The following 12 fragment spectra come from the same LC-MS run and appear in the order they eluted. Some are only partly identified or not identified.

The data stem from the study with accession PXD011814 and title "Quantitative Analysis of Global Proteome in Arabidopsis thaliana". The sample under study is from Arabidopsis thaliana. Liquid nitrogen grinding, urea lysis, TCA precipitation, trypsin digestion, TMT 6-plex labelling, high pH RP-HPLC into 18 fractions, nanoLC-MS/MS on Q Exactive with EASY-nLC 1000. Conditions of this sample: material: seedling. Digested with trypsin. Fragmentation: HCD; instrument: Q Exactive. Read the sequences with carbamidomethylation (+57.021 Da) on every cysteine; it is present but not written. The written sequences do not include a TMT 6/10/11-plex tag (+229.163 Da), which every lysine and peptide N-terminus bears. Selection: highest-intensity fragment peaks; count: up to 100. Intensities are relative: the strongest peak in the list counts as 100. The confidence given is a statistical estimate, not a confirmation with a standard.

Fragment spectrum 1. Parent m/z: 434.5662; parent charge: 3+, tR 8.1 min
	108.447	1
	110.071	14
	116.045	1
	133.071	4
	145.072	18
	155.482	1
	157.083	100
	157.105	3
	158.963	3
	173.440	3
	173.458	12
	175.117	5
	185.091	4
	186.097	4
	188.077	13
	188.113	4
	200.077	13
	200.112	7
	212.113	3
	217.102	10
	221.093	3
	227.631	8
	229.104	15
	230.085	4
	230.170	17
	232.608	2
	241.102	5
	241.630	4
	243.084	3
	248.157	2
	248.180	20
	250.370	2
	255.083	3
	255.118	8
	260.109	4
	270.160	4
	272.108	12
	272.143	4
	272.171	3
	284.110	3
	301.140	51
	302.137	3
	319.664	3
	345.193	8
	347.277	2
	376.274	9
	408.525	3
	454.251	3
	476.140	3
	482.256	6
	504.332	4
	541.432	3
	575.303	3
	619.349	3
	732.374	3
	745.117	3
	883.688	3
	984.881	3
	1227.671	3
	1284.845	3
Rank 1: DHNSDQK (long shot, 35%); else something else (likely, 65%)
What each peak is:
immonium H	110.071
tag ion	230.170
b2++	241.630
b1	345.193
y1	376.274
a2	454.251
b2	482.256
y2	504.332
y3	619.349

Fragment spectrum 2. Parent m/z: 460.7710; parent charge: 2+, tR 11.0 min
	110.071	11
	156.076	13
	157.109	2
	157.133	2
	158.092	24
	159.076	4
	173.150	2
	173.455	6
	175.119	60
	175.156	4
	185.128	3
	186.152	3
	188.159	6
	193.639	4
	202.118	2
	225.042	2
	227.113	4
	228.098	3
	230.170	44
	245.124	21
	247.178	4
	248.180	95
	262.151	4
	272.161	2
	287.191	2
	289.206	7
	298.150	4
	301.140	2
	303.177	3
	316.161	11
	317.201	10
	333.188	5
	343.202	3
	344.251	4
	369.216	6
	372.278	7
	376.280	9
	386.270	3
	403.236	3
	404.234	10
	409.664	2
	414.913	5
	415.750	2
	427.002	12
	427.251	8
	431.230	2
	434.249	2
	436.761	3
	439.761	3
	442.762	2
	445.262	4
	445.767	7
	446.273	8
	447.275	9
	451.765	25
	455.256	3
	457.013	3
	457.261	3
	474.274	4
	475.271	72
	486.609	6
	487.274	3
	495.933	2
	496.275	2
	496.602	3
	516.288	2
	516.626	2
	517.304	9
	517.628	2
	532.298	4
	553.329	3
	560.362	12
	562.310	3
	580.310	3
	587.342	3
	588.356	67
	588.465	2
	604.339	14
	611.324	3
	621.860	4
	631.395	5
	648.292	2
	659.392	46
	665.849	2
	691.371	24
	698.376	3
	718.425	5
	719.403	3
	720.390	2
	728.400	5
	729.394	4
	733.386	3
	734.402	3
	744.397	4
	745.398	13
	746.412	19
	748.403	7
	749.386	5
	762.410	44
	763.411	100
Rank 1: SSAIASR (very likely, 90%)
What each peak is:
y1-H2O	157.109
internal AI-CO	157.133
y1-NH3	158.092
internal SA	159.076
y1	175.119
internal AI	185.128
tag ion	230.170
y2-NH3	245.124
y2	262.151
internal SAI	272.161
a1	289.206
y3-NH3	316.161
b1	317.201
y3	333.188
b2	404.234
y4	446.273
a3	447.275
p-H2O++	451.765
b3-H2O	457.261
b3	475.271
y5	517.304
a4	560.362
b4	588.356
y6	604.339
a5	631.395
b5	659.392

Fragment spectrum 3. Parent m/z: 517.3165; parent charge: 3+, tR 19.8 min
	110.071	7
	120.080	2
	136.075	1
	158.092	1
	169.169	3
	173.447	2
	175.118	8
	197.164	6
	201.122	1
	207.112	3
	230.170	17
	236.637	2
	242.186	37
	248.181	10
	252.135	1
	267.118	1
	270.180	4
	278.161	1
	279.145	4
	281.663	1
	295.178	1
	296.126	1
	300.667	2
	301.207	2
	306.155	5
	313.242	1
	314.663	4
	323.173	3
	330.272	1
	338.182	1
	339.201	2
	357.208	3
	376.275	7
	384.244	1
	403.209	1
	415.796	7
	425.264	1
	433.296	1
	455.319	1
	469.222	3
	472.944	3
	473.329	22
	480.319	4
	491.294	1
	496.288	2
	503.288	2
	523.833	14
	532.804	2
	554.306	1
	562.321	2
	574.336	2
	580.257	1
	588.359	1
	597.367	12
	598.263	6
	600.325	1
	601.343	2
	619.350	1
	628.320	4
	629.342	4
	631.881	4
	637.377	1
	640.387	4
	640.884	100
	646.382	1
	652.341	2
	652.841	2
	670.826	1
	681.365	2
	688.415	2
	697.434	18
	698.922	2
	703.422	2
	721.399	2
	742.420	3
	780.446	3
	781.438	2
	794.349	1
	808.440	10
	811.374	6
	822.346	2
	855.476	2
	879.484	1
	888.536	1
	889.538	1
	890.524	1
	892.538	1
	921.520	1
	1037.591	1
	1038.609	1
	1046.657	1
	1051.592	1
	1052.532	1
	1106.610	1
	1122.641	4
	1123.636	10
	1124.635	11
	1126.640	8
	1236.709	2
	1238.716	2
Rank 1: unidentified

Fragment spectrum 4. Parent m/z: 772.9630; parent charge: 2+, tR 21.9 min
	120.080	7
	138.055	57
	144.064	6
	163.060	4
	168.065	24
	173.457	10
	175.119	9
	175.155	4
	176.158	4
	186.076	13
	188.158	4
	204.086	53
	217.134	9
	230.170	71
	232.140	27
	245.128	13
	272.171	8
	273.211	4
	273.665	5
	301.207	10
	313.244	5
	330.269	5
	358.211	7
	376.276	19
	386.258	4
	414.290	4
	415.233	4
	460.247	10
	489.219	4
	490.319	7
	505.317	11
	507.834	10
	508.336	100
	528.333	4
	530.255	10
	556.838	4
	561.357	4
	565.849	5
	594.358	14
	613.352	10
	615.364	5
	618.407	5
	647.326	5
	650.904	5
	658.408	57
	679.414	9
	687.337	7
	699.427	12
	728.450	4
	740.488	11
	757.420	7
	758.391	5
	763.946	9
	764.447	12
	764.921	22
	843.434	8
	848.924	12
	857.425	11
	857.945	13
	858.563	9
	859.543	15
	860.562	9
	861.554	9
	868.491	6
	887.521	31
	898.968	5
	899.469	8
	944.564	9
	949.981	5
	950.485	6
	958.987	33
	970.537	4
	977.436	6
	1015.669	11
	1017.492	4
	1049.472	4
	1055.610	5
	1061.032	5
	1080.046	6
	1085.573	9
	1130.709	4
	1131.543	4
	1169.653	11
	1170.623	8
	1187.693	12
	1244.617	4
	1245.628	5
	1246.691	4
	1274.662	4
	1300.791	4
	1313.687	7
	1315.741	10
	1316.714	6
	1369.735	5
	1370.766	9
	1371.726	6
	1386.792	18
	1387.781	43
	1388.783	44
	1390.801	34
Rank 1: unknown
Seems to contain ions of: AINSLNGADLDGR, charge 2, m/z 772.91; its peaks: y1 175.119, y2 232.140, b2 414.290, b3 528.333, b4 615.364, b5 728.450, y10 1017.492, b9 1085.573, y11 1131.543, y12 1244.617, b11 1313.687

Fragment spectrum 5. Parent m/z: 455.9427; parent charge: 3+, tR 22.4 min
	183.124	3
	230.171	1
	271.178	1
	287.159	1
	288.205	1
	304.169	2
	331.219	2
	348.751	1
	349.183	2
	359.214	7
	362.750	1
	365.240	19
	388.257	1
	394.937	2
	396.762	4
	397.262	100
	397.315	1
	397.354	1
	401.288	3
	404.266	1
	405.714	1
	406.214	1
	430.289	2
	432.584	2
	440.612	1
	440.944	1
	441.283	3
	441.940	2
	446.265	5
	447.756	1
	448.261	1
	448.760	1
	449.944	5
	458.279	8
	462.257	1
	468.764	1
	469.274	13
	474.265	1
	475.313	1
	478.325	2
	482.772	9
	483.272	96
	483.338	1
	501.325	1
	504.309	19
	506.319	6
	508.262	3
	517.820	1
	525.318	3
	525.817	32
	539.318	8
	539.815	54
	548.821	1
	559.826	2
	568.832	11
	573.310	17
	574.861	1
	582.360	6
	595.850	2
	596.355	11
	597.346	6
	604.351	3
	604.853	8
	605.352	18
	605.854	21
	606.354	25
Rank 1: unassigned

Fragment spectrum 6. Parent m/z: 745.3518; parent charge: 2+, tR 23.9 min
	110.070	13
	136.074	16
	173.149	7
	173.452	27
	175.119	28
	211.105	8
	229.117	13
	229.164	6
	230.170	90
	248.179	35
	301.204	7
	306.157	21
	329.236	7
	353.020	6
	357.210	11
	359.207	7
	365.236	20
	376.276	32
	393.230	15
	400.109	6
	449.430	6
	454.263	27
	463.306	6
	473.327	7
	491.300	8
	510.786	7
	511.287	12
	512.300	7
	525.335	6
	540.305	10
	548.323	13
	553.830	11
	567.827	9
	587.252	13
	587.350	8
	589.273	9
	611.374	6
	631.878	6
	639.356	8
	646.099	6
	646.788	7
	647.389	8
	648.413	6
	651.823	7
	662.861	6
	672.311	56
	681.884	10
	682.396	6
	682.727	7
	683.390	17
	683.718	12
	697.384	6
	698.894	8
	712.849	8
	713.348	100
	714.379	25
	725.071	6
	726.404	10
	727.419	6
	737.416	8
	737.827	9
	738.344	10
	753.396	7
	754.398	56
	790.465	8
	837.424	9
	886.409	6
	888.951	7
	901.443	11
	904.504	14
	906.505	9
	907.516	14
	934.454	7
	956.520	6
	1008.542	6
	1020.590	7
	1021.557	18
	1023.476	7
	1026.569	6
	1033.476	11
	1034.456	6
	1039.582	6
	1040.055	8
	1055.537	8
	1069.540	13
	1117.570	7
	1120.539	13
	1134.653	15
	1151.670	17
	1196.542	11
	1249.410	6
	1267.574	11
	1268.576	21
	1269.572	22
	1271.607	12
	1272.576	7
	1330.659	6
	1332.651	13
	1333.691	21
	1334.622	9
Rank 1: YFVDM(+15.99)PGEMR (toss-up, 50%); else something else (toss-up, 50%)
What each peak is:
immonium Y	136.074
y1	175.119
tag ion	230.170
y2	306.157
a1	365.236
b1	393.230
a2	512.300
b2	540.305
y5	589.273
a3	611.374
y6-CH4SO	672.311
a4	726.404
b4	754.398
y8-CH4SO	886.409
b5	901.443
y9-CH4SO	1033.476

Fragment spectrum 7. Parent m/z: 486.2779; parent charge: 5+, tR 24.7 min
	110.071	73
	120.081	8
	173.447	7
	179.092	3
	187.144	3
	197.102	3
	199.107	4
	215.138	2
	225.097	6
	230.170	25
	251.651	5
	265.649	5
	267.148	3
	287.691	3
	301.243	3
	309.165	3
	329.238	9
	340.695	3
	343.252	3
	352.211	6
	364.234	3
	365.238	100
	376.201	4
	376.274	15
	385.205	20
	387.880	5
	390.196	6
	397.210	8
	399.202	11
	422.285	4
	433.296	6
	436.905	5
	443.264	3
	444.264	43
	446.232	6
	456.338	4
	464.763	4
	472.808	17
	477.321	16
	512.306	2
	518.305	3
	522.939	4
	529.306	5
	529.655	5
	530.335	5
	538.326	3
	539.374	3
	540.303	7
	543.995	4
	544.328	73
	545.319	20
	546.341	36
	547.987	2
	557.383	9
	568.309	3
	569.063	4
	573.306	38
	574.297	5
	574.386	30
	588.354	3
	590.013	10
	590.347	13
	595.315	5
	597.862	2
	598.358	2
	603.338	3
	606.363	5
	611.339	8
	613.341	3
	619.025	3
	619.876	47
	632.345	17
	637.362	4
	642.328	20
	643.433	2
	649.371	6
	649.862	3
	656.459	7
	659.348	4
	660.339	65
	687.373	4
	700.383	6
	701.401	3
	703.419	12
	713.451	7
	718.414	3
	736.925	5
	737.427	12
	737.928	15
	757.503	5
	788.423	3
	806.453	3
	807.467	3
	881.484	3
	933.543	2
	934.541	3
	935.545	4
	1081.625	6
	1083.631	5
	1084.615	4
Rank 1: no peptide assigned

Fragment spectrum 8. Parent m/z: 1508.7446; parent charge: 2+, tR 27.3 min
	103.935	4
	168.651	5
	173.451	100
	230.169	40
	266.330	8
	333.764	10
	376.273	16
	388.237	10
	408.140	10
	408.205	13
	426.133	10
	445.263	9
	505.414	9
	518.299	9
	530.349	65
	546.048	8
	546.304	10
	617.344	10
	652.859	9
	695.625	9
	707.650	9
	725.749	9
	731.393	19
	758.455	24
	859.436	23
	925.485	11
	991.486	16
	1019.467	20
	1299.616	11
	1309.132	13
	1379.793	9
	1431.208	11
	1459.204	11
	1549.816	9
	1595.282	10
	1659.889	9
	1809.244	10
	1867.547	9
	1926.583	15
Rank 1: unassigned

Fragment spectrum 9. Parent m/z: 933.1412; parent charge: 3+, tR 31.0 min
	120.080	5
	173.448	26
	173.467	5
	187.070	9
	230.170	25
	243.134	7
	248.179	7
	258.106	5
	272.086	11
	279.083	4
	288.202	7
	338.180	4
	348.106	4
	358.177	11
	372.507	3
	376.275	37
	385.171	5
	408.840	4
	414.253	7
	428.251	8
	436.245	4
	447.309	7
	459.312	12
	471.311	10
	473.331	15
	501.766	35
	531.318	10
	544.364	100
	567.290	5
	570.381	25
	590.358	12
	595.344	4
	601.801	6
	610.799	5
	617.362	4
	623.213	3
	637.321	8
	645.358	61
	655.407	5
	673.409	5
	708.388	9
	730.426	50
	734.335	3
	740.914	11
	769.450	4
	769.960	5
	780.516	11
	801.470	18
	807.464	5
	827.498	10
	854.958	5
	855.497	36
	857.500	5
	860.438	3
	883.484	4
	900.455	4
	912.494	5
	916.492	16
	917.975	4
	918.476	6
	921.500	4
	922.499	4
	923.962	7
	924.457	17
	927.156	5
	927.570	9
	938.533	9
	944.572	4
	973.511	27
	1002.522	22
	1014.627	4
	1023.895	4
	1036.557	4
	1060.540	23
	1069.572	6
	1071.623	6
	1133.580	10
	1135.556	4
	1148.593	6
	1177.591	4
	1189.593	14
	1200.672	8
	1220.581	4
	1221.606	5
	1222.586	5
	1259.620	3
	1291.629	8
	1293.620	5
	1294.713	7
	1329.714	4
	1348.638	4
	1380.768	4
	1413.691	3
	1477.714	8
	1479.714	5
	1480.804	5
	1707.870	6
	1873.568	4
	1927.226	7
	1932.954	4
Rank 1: IQVPLFSGEEQQSGM(+15.99)NVNSMK (very likely, 85%); else something else (long shot, 15%)
What each peak is:
immonium F	120.080
tag ion	230.170
y1	376.275
b2	471.311
b3	570.381
y4	708.388
b5	780.516
y5	807.464
y6	921.500
y6 iso1	922.499
p-H2O+++	927.156
b6	927.570
b7	1014.627
b8	1071.623
y9-CH4SO	1148.593
b9	1200.672
b10	1329.714

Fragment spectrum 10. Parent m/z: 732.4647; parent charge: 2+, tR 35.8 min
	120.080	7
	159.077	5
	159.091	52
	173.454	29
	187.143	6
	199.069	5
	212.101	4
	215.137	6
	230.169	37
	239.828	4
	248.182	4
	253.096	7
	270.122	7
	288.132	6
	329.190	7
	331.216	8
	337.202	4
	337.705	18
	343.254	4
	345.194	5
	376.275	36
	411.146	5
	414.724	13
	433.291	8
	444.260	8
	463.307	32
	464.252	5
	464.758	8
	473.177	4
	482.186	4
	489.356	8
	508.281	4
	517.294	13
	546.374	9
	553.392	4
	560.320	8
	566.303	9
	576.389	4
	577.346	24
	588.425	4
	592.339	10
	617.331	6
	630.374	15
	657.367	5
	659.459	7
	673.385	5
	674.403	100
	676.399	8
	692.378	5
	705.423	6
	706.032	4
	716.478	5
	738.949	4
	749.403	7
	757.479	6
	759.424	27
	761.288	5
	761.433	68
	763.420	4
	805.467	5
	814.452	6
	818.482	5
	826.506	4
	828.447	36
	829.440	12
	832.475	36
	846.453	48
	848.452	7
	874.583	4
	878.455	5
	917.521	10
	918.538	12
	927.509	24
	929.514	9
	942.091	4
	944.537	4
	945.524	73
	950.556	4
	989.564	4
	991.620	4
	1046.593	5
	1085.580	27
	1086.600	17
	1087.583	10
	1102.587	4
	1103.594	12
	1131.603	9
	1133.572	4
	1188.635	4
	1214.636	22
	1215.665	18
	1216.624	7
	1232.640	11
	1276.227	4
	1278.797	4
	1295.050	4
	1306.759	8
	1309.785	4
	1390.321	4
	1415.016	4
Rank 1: DVFTIILGK (likely, 80%); else something else (long shot, 20%)
What each peak is:
immonium F	120.080
tag ion	230.169
b1	345.194
y1	376.275
y2	433.291
b2	444.260
y3	546.374
y4	659.459
b4	692.378
b5	805.467
b6	918.538

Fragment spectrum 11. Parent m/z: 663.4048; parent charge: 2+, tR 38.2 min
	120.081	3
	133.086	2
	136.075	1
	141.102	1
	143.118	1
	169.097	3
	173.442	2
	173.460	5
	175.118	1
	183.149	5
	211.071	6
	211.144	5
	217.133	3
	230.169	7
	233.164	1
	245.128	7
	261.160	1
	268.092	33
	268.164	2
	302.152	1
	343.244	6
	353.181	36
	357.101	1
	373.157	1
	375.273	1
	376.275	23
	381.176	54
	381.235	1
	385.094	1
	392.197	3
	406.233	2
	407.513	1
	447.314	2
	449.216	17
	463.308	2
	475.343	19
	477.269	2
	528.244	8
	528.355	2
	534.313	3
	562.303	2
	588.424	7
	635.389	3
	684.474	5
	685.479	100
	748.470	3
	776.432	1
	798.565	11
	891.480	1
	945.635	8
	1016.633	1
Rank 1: none found

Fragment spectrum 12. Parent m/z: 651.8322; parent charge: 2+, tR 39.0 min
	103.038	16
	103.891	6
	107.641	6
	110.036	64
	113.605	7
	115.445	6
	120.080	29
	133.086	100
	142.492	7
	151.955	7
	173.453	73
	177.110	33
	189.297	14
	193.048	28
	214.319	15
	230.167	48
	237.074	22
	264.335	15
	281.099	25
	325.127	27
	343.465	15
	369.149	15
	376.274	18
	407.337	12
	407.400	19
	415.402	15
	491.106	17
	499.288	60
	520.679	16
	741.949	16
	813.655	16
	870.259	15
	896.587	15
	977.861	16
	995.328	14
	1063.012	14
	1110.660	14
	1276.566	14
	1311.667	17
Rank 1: none found